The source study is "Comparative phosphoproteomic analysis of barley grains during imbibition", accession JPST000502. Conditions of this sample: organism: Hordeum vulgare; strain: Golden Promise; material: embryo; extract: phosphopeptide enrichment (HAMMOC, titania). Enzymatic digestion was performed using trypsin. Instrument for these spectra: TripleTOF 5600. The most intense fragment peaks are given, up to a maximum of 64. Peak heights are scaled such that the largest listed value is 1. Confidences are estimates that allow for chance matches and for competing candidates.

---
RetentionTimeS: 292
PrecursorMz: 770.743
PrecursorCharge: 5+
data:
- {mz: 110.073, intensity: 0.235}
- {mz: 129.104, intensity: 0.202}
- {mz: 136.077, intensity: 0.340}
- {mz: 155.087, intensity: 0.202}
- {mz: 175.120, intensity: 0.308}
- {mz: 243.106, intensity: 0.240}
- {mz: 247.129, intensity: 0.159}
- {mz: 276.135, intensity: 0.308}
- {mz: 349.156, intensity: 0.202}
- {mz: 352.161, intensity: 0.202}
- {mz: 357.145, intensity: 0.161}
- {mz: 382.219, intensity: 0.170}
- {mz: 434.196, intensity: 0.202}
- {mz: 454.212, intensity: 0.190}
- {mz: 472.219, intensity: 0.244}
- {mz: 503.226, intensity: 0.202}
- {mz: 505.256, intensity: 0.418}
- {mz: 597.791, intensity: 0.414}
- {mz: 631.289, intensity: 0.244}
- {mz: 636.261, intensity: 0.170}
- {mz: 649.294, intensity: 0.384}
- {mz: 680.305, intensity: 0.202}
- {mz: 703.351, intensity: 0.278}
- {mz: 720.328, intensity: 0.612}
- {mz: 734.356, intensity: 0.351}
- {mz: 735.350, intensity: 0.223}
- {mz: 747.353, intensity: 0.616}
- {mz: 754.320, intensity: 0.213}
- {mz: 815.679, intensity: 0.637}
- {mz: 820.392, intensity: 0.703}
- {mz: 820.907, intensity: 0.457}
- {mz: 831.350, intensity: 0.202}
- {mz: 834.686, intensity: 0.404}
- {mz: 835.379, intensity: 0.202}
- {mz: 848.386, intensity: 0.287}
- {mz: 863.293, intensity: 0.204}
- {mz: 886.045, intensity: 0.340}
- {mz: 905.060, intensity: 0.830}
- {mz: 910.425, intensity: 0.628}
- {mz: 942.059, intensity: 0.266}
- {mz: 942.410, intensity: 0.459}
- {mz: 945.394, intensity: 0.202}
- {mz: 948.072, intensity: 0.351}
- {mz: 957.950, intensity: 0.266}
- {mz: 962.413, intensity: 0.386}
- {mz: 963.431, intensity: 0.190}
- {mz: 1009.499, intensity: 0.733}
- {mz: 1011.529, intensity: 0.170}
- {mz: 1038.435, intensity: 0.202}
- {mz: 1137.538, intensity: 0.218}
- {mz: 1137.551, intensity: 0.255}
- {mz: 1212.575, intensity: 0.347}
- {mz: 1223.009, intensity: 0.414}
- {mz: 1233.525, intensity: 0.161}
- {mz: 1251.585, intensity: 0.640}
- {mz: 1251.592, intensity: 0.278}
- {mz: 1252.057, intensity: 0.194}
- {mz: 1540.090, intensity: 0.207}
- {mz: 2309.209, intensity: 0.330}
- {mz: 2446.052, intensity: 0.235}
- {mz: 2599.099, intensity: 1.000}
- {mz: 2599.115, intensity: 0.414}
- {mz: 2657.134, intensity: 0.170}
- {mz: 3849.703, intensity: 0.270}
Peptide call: M(+15.99)KPC(+57.02)LTYVQGGPGPSGEC(+57.02)C(+57.02)N(+0.98)GVRDLHNQAQSSGDR
Confidence in the match: strong, 90%
Close rivals: none
Modified residues: oxidation on M1, carbamidomethylation on C4, carbamidomethylation on C18, carbamidomethylation on C19 and deamidation on N20 | Formula: C154H245N51O57S4 | Calculated monoisotopic mass: 3848.6723 Da | Backbone bonds with an ion: 18 of 34 | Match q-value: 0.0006 | Residues whose order the peaks leave open: M1-K2, P3-T6, P14-S15, G16-N20, G21-D24, L25-H26, Q30-S31, S32-D34
Assignments:
  110.073 imm(H)
  136.077 imm(Y)
  175.120 y1+
  276.135 b2+
  352.161 y7-NH3++
  434.196 y4+
  472.219 int(PC(+57.02)LT)
  503.226 y5-H2O+
  505.256 b8++
  597.791 b10++
  631.289 y6-H2O+
  649.294 y6+
  720.328 y7+
  734.356 int(PC(+57.02)LTYV)
  747.353 b6+
  754.320 y20+++
  815.679 y22+++
  820.392 y15++
  831.350 y8-NH3+
  834.686 y23+++
  848.386 y8+
  886.045 y25+++
  905.060 y26+++
  910.425 b7+
  945.394 y9-NH3+
  962.413 y9+
  963.431 b26+++
  1009.499 b8+
  1137.538 b9+
  1212.575 y11+
  1223.009 y22++
  1251.585 b11+
  2599.099 y24+
  3849.703 prec+